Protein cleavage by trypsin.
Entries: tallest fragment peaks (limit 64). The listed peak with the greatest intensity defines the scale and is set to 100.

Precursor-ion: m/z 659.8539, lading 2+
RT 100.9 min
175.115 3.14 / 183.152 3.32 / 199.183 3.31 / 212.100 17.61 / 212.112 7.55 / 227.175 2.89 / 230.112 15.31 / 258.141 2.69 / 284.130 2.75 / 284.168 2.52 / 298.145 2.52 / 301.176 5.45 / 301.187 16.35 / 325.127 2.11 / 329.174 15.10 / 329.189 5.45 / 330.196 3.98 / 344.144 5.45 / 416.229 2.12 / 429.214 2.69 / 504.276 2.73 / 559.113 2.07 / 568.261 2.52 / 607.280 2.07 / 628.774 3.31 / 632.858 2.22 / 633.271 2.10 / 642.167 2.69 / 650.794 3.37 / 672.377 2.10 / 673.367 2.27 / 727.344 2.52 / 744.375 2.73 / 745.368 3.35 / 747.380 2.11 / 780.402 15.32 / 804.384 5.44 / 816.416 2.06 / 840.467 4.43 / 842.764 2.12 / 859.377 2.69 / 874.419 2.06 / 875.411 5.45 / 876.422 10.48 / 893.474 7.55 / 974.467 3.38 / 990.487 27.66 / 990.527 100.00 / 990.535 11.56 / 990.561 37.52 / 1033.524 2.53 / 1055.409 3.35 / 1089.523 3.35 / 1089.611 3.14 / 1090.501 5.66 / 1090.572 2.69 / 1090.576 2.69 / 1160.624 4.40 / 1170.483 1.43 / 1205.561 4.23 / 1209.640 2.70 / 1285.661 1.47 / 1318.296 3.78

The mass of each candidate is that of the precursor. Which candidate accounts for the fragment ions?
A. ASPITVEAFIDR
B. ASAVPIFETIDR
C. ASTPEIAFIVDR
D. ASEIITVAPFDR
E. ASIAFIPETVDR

B, sequence ASAVPIFETIDR.

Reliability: 99%
Ions assigned:
mz,ion
990.527,y8
212.100,b3-18
301.187,a4
780.402,y6
230.112,b3
893.474,y7
329.189,b4
1160.624,y10
1089.611,y9
504.276,y4